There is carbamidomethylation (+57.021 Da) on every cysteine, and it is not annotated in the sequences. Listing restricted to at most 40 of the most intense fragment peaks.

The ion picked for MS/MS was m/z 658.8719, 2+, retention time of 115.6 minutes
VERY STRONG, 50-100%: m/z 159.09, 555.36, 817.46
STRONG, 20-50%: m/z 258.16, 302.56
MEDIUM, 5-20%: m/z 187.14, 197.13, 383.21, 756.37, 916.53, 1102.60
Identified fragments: 159.09: imm(W), 187.14: a2, 197.13: b2-H2O, 383.21: b3-H2O, 555.36: y5, 817.46: y7, 916.53: y8, 1102.60: y9
Call: ITWVFDPLVAR
Probability correct: 0.90
Elemental formula: C64H97N15O15
Mass error: +0.3 ppm
Matched intensity: 85%
Cleavages seen: 4 of 10
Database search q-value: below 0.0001
Residues the ladder does not order: I1-T2, F5-D6, P7-R11

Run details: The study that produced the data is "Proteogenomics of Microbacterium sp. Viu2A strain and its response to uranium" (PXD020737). Sampled organism(s): Microbacterium sp. The sample: strain: Viu2A. Protein cleavage by trypsin. The experiment used Q Exactive HF as its mass spectrometer.